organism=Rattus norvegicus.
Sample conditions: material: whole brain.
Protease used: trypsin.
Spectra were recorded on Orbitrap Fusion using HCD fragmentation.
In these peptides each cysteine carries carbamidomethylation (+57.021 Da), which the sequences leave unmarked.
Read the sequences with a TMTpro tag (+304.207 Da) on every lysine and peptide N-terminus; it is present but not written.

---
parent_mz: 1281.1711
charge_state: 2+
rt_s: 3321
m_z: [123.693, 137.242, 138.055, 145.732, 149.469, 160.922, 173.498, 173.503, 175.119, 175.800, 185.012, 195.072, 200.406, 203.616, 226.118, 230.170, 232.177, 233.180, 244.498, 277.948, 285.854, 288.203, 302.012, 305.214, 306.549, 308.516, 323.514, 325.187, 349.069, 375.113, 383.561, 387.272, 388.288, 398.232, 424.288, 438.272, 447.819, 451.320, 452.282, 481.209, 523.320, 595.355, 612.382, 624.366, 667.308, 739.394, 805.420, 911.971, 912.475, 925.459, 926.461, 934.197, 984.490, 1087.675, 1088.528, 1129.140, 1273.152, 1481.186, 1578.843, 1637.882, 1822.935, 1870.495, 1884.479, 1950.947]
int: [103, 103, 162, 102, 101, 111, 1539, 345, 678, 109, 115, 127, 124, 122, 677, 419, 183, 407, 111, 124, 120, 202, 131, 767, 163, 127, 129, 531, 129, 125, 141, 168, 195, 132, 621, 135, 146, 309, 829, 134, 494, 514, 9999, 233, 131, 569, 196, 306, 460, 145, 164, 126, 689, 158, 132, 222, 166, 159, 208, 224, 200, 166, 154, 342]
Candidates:
#1 FATDGEGYKPCDPQVIR (confidence 99%)
Chemical formula: C101[13C]14H179N25[15N]4O34S | Precursor mass error: +1.4 ppm | Intensity explained: 68% | Bonds covered: 10 of 16 | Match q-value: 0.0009 | Species: Rattus norvegicus | Observed mass: 2560.328 Da | Order taken from the database: G5-E6, G7-K9, P10-D12, P13-Q14
Interpreted peaks: [(175.119, "y1"), (226.118, "int PQ"), (288.203, "y2"), (305.214, "tag ion"), (325.187, "int PQV"), (387.272, "y3"), (424.288, "a1"), (438.272, "int PQVI"), (452.282, "b1"), (523.320, "b2"), (595.355, "y5-NH3"), (612.382, "y5"), (624.366, "b3"), (739.394, "b4"), (805.420, "int KPCD"), (911.971, "y13 2+"), (912.475, "y13 2+ isotope"), (925.459, "b6"), (926.461, "b6 isotope"), (984.490, "y8"), (1822.935, "y13")]